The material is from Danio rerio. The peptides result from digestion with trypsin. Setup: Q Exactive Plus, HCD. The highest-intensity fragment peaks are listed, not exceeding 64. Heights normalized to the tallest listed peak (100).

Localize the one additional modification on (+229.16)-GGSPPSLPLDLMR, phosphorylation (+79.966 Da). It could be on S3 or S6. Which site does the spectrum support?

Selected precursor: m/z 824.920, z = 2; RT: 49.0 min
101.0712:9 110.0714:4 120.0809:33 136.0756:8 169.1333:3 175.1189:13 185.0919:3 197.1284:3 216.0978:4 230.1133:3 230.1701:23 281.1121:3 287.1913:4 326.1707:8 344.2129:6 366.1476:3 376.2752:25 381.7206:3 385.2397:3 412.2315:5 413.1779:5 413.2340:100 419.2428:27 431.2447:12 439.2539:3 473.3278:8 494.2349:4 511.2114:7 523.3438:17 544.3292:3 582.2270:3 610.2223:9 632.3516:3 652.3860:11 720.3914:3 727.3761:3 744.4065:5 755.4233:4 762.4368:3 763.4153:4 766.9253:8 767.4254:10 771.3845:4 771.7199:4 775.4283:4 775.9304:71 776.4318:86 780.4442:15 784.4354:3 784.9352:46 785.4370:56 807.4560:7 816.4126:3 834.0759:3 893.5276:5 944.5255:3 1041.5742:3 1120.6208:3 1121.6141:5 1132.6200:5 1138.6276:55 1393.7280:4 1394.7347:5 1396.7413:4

(+229.16)-GGS(+79.97)PPSLPLDLMR, modified at S3. S3 fits b3 at 511.2114, y9 at 1041.5742 and y10 at 1138.6276; the alternative, S6, fails to.

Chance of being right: 0.99
Fragment ions:
| m/z | ion |
|---|---|
| 413.2340 | b3-H3PO4 |
| 776.4318 | precursor-H3PO4++ isotope |
| 775.9304 | precursor-H3PO4++ |
| 1138.6276 | y10 |
| 419.2428 | y3 |
| 230.1701 | tag ion |
| 175.1189 | y1 |
| 326.1707 | internal-PLD |
| 807.4560 | b7-H3PO4 |
| 511.2114 | b3 |
| 344.2129 | b2 |
| 744.4065 | y6 |
| 1132.6200 | b10-H3PO4 |
| 287.1913 | b1 |
| 816.4126 | precursor-NH3++ |
| 1041.5742 | y9 |
| 1120.6208 | y10-H2O |
| 727.3761 | y6-NH3 |
| 439.2539 | internal-LPLD |
| 944.5255 | y8 |